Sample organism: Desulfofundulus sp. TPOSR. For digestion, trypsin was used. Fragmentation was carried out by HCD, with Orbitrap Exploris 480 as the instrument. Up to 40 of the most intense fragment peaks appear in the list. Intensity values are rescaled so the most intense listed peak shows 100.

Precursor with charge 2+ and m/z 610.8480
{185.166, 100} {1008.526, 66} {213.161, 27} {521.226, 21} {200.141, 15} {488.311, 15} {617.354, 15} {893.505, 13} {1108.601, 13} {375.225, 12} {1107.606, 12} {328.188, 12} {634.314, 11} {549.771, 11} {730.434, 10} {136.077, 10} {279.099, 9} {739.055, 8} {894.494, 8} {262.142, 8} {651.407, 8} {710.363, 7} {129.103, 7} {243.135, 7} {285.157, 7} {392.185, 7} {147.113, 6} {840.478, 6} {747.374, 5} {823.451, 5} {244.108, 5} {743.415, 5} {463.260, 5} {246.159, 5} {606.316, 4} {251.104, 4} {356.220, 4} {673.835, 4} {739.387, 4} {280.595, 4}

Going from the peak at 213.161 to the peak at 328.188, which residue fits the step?
Spacing 115.027 -> aspartate (D), residue mass 115.027.

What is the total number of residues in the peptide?
A total of 10 residues.

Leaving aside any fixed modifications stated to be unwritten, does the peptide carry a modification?
No, none to report.

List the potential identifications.
LVDYIELLDK
Assignment confidence: 0.99

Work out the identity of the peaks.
[(147.11, "y1"), (262.14, "y2"), (375.23, "y3"), (488.31, "y4"), (617.35, "y5"), (730.43, "y6"), (893.51, "y7"), (1008.53, "y8"), (1107.61, "y9"), (213.16, "b2"), (328.19, "b3"), (129.10, "y1-H2O"), (185.17, "a2"), (243.14, "int(IE)"), (251.10, "int(DY-CO)"), (279.10, "int(DY)"), (356.22, "int(IEL)"), (392.19, "int(DYI)"), (521.23, "int(DYIE)"), (136.08, "imm(Y)"), (1108.60, "y9 isotope")]

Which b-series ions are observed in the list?
b2 and b3.

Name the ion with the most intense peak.
For m/z 185.166, the assignment is a2: the first 2 residues (LV), charge 1+, minus CO.